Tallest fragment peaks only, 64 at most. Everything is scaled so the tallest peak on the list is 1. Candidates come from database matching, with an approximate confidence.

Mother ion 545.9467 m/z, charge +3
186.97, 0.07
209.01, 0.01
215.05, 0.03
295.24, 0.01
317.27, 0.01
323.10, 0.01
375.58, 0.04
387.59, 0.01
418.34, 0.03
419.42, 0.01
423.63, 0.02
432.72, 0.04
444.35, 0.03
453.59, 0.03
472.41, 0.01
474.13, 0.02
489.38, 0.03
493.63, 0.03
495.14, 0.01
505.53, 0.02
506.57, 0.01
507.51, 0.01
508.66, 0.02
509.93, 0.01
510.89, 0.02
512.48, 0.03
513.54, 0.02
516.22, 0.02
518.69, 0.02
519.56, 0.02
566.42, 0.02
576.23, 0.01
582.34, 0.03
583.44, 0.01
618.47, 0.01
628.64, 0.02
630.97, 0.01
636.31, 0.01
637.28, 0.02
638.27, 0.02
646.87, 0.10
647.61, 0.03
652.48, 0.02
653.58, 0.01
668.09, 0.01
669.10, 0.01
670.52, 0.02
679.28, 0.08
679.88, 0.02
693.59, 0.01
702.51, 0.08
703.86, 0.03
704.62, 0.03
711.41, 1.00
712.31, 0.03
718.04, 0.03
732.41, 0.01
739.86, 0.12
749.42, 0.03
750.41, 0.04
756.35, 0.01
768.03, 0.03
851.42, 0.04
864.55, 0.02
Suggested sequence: TLEEM(+15.99)ELRIETQK
Assignment confidence: 99%
Mods: oxidation on M5; Chemical formula: C68H118N18O26S; Mass error: -0.2 ppm; Share of listed intensity explained: 47%; Bonds covered: 5 of 12; Measured neutral mass: 1634.818 Da
Ion assignments: 444.35: y7^2+, 582.34: y9^2+, 646.87: y10^2+, 711.41: y11^2+, 768.03: y12^2+, 215.05: b2, 749.42: b6

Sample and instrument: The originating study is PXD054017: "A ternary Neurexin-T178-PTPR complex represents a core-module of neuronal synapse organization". Species in the dataset: Mus musculus and Rattus norvegicus. Conditions of this sample: material: brain membrane fraction; genotype: NRX3 knockout; treatment: affinity purification with anti-NRX3; method: Orbitrap Elite, CID top10. Enzymatic digestion was performed using trypsin. Ions fragmented via CID. Fragment m/z values are accurate only to about 0.5.